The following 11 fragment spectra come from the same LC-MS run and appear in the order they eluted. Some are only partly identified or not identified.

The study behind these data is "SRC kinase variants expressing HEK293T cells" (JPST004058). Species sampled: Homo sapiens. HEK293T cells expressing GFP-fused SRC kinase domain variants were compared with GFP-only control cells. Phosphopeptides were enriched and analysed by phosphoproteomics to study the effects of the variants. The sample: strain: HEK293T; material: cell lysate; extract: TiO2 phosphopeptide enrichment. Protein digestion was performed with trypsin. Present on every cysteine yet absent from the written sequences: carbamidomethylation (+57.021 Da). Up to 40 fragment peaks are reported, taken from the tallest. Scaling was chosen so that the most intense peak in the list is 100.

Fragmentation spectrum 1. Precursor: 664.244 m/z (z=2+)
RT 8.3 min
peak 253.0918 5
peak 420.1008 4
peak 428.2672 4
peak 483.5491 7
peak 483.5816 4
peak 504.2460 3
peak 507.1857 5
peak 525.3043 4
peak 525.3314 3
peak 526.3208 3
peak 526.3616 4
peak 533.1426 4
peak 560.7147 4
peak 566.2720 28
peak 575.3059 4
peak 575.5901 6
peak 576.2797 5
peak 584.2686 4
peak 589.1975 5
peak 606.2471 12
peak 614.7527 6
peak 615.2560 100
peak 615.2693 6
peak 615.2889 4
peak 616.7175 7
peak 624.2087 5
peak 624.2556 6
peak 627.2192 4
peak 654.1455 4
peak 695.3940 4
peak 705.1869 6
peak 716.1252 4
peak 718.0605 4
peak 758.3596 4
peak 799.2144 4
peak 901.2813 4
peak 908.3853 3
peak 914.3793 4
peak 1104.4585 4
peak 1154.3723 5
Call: HDS(ph)DTS(ph)PPRR, 60%; HDS(ph)DT(ph)SPPRR, 40%
Localization is not certain.
Neutral mass: 1326.473 Da
Fragment ions, assuming the first:
253.0918 b2
428.2672 y3
525.3314 y4
615.2560 parent-98^2+
695.3940 y6-98
705.1869 b6-98
908.3853 y7

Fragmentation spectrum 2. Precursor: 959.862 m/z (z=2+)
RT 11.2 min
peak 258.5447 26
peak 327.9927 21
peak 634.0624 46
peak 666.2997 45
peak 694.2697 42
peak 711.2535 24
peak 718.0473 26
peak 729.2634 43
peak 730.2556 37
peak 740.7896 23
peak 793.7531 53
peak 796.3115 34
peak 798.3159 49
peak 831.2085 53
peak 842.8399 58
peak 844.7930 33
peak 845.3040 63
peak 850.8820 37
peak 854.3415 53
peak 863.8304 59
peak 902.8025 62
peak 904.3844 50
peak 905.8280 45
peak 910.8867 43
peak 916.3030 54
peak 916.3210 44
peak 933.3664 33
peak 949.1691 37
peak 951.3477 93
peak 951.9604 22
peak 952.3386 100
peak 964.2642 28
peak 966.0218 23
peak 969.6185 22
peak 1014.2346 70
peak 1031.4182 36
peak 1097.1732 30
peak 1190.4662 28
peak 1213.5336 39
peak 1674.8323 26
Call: VNNASY(ph)CPHCGEESSK, 60%
Neutral mass: 1917.709 Da
Fragment ions:
711.2535 b6-18
729.2634 b6
796.3115 y7
844.7930 y14-17^2+
910.8867 parent-98^2+
933.3664 y8
951.3477 parent-17^2+
1190.4662 y10

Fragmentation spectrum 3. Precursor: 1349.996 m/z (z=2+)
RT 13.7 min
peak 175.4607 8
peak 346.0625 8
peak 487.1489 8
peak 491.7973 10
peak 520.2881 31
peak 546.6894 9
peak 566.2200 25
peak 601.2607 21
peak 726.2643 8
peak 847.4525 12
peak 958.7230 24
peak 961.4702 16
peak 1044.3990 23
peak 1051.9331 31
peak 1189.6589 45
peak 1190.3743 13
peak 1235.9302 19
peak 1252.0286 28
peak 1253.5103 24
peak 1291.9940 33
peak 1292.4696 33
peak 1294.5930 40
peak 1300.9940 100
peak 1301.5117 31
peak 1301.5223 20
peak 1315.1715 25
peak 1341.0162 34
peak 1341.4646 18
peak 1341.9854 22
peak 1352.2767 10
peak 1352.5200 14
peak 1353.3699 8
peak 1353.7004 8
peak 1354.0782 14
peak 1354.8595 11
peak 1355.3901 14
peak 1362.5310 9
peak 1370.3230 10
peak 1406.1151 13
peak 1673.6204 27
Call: NNTAAETEDDES(ph)DGEDRGGGTS(ph)GVR, 15%; NNTAAET(ph)EDDESDGEDRGGGTS(ph)GVR, 15%; NNTAAETEDDES(ph)DGEDRGGGT(ph)SGVR, 5%; NNTAAET(ph)EDDESDGEDRGGGT(ph)SGVR, 5%
Localization is not certain.
Neutral mass: 2697.977 Da
Fragment ions, assuming the first:
601.2607 b6
1235.9302 y23^2+
1300.9940 parent-98^2+
1341.4646 parent-17^2+

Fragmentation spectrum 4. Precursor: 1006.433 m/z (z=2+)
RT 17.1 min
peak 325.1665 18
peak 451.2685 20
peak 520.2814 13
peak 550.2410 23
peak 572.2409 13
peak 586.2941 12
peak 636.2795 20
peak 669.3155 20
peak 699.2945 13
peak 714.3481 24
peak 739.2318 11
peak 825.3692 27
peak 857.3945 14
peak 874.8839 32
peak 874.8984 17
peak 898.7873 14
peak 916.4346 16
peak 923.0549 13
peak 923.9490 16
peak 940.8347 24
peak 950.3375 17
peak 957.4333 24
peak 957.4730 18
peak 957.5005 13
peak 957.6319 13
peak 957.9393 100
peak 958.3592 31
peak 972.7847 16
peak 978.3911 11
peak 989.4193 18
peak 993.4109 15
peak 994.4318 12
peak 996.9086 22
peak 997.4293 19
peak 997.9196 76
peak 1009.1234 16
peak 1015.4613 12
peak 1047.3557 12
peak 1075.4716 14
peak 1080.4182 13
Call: S(ph)PVGKS(ph)PPSTGSTYGSSQK, 30%; S(ph)PVGKSPPS(ph)TGSTYGSSQK, 15%; SPVGKS(ph)PPS(ph)TGSTYGSSQK, 5%
Localization is not certain.
Neutral mass: 2010.851 Da
Fragment ions, assuming the first:
451.2685 b5-98
669.3155 y6
857.3945 y8
957.4333 parent-98^2+
997.4293 parent-18^2+
997.9196 parent-17^2+
1015.4613 y10
1080.4182 b10-18

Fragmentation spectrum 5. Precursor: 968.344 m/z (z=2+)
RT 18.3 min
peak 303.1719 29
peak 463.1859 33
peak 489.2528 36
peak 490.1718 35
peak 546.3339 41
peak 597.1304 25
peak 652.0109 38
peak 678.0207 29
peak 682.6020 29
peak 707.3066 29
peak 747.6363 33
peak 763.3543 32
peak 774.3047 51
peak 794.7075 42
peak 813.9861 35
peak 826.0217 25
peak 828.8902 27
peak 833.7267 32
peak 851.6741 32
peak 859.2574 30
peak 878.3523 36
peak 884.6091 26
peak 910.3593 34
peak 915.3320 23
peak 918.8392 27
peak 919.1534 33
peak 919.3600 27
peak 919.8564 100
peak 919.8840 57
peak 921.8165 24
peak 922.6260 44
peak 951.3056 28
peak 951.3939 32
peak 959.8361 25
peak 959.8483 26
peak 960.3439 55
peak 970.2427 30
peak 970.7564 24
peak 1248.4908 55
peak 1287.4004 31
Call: DGTDTSQS(ph)GEDGGCWQR, 60%; DGTDTS(ph)QSGEDGGCWQR, 25%
Localization is not certain.
Neutral mass: 1934.673 Da
Fragment ions, assuming the first:
303.1719 y2
489.2528 y3
490.1718 b5
774.3047 b8-98
878.3523 y7
919.3600 parent-98^2+
959.8361 parent-17^2+
960.3439 b10-98
1287.4004 b13

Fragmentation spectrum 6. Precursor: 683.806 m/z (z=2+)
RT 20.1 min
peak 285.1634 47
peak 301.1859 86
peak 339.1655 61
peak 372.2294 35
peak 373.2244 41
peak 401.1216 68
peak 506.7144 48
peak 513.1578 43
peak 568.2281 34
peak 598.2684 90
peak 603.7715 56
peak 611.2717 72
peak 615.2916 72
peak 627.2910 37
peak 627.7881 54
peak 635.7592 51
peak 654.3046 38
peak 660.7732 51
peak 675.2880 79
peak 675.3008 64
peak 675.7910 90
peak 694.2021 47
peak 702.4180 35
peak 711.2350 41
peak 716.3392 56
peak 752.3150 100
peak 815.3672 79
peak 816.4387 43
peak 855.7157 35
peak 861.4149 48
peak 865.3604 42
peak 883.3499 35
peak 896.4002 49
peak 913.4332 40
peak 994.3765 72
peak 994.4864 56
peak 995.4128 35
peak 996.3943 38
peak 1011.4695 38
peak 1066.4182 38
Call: GNIAQMY(ph)HAPGK, 90%
PTMs: phosphorylation on Y7
Matched intensity: 35%
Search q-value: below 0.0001
Neutral mass: 1365.597 Da
Fragment ions:
301.1859 y3
339.1655 b4-17
372.2294 y4
598.2684 y10^2+
615.2916 b6
675.2880 parent-17^2+
675.7910 parent-17^2+ isotope
752.3150 y6
883.3499 y7
994.3765 y8-17
1066.4182 b9

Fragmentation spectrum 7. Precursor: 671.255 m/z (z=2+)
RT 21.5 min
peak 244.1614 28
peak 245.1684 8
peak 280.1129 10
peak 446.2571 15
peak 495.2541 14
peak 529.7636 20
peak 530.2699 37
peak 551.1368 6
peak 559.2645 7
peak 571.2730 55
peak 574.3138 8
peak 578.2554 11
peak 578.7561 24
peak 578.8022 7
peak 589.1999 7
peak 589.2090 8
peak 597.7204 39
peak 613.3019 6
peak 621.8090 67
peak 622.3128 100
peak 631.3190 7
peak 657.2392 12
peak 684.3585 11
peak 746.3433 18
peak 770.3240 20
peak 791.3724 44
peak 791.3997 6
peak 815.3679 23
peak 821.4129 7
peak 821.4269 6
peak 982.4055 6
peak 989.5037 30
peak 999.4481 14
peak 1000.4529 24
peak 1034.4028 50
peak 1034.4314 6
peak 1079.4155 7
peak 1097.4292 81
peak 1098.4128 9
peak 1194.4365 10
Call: FCY(ph)GCQGELK, 99%
PTMs: phosphorylation on Y3
Matched intensity: 21%
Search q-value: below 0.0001
Neutral mass: 1340.495 Da
Fragment ions:
280.1129 a2
446.2571 y4
551.1368 b3
589.2090 y9-17^2+
597.7204 y9^2+
791.3724 y7
1034.4028 y8
1194.4365 y9

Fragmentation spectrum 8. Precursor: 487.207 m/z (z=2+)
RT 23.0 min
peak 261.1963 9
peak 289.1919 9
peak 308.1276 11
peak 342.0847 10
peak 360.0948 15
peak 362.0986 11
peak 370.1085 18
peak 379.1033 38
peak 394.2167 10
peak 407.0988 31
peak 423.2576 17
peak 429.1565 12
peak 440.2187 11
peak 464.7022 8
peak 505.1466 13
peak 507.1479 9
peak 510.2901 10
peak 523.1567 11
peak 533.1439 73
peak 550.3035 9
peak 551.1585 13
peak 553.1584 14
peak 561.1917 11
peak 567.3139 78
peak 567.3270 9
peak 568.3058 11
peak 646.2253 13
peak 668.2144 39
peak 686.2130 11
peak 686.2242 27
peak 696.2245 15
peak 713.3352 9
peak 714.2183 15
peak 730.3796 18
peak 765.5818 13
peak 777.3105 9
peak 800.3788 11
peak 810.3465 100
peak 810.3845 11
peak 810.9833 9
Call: Y(ph)YGSYLK, 90%; YY(ph)GSYLK, 5%
Localization is not certain.
PTMs: phosphorylation on Y1
Matched intensity: 43%
Neutral mass: 972.399 Da
Fragment ions, assuming the first:
379.1033 a2
407.0988 b2
423.2576 y3
510.2901 y4
523.1567 a4
533.1439 b4-18
551.1585 b4
567.3139 y5
686.2242 a5
714.2183 b5
730.3796 y6

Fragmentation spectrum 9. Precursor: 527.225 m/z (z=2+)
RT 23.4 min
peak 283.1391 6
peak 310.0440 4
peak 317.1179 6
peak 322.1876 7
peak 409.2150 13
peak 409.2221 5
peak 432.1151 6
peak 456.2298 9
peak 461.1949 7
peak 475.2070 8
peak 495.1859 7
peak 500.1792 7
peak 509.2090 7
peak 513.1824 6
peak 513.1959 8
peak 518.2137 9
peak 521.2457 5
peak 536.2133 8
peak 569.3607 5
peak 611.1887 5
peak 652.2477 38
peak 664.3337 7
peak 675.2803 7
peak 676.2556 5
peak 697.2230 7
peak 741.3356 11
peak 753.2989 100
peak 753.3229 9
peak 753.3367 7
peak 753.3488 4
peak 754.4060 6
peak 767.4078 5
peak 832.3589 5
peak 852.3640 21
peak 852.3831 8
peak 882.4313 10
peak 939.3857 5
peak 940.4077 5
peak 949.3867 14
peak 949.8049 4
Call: NSVTY(ph)SFR, 99%
PTMs: phosphorylation on Y5
Matched intensity: 49%
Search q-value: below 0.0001
Neutral mass: 1052.435 Da
Fragment ions:
283.1391 b3-18
322.1876 y2
409.2221 y3
432.1151 int. TY(ph)S
461.1949 y7-18^2+
518.2137 parent-18^2+
652.2477 y4
753.2989 y5
852.3640 y6
939.3857 y7

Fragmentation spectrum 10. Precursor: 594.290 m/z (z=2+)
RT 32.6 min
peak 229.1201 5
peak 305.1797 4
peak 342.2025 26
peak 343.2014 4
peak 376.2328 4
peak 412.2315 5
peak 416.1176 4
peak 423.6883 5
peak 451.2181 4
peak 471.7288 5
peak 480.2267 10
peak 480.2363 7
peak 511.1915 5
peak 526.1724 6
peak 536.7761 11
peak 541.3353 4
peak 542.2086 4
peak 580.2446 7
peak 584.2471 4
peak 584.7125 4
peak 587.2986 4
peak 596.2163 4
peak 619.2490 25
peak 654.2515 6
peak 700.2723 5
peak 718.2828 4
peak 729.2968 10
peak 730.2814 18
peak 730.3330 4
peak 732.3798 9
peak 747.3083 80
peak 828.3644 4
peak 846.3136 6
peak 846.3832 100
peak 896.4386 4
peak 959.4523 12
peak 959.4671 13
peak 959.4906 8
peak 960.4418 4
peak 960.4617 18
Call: DLLVQY(ph)ATGK, 99%
PTMs: phosphorylation on Y6
Matched intensity: 68%
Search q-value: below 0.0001
Neutral mass: 1186.565 Da
Fragment ions:
229.1201 b2
305.1797 y3
342.2025 b3
423.6883 y7^2+
471.7288 y8-17^2+
480.2363 y8^2+
536.7761 y9^2+
584.2471 int. LVQY(ph)
619.2490 y5
729.2968 y6-18
730.2814 y6-17
747.3083 y6
828.3644 y7-18
846.3832 y7
959.4671 y8

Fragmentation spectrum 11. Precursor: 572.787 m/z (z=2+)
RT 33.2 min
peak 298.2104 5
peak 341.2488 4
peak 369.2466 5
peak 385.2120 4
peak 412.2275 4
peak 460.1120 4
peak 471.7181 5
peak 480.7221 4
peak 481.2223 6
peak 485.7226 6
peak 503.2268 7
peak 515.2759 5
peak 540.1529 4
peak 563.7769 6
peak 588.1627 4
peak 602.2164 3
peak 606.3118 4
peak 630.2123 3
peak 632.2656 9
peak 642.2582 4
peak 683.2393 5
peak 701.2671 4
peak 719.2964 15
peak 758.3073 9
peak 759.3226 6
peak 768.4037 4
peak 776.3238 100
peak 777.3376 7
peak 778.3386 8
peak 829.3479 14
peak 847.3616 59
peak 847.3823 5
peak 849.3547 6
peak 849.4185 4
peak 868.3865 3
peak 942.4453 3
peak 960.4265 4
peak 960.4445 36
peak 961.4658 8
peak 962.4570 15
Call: LALASLGY(ph)EK, 90%
PTMs: phosphorylation on Y8
Matched intensity: 60%
Neutral mass: 1143.559 Da
Fragment ions:
298.2104 b3
369.2466 b4
471.7181 y8-18^2+
480.7221 y8^2+
563.7769 parent-18^2+
758.3073 y6-18
776.3238 y6
829.3479 y7-18
847.3616 y7
942.4453 y8-18
960.4445 y8